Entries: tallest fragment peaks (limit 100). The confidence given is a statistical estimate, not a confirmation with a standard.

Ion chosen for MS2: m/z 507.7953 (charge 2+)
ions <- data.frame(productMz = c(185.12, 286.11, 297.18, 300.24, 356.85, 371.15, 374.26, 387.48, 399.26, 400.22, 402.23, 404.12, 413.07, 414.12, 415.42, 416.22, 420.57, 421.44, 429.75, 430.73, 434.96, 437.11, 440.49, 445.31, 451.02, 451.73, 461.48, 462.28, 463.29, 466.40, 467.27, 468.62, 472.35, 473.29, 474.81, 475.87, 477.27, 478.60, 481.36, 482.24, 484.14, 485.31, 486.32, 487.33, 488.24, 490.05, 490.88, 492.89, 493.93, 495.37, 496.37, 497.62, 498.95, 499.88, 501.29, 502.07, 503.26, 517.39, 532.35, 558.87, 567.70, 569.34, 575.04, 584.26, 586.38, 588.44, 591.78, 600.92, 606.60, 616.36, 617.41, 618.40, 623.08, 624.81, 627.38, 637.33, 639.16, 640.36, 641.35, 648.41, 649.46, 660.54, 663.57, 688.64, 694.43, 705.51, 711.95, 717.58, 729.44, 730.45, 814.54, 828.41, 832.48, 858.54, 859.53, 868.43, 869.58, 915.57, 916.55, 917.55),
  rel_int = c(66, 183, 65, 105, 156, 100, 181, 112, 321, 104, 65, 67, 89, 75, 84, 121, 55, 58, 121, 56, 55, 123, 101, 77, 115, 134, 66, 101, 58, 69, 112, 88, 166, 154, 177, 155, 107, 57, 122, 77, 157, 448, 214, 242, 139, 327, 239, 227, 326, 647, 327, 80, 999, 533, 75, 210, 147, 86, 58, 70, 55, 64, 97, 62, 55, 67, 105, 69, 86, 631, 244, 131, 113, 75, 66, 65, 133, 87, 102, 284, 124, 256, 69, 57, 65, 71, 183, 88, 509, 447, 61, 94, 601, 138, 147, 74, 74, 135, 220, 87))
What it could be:
  VGELLENLK (99%)
Modifications: none
Elemental formula: C45H79N11O15
Monoisotopic mass: 1013.5757 Da
Error: +0.3 ppm
Backbone bonds with an ion: 7 of 8
Residues the ladder does not order: N7-L8
Fragment assignments:
- y3, 374.26
- y4, 503.26
- y5, 616.36
- y6, 729.44
- y7, 858.54
- y7(2+), 429.75
- y8, 915.57
- b3, 286.11
- b4, 399.26
- b6, 641.35
- b8, 868.43
- parent-18(2+), 498.95
- b4 iso1, 400.22
- y5 iso1, 617.41

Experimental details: The analysed material came from Ceratopteris richardii. The sample: run type: fraction series; material: frond extract; extract: native extract, size exclusion chromatography. Protease for the digest: trypsin. Acquisition instrument: Orbitrap Fusion. Expect fragment mass errors of up to 0.5 m/z.